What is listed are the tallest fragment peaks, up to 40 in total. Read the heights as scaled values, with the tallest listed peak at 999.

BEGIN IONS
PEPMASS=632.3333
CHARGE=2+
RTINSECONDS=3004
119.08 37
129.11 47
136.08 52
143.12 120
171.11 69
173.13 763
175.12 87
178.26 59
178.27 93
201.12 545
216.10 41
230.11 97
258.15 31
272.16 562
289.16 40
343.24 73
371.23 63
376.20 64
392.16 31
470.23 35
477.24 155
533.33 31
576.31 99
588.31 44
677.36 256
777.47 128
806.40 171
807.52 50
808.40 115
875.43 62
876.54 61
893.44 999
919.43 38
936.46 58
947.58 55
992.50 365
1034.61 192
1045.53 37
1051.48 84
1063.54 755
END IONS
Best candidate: TVAVSETVTSNR
Confidence: almost certain, 99%
Modified residues: none | Share of listed intensity explained: 80% | Protein's organism: Rhizobium etli | Residues whose order the peaks leave open: T1-V2
Peak identities: 175.12 y1+; 289.16 y2+; 376.20 y3+; 477.24 y4+; 576.31 y5+; 677.36 y6+; 806.40 y7+; 893.44 y8+; 992.50 y9+; 1063.54 y10+; 201.12 b2+; 272.16 b3+; 371.23 b4+; 875.43 y8-H2O+; 1045.53 y10-H2O+; 173.13 a2+; 343.24 a4+; 143.12 VA-CO internal; 171.11 VA internal; 258.15 AVS internal

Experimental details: Organism of origin: Rhizobium etli CFN 42. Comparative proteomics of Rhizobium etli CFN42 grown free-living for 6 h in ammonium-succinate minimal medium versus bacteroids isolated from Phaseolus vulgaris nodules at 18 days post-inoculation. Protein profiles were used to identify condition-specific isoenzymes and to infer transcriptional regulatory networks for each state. The sample: strain: CFN42; material: bacteroids from root nodules; setting: symbiosis with Phaseolus vulgaris; time: 18 days post-inoculation. Proteins were cut into peptides with trypsin. Instrument: LTQ (fragmentation by HCD).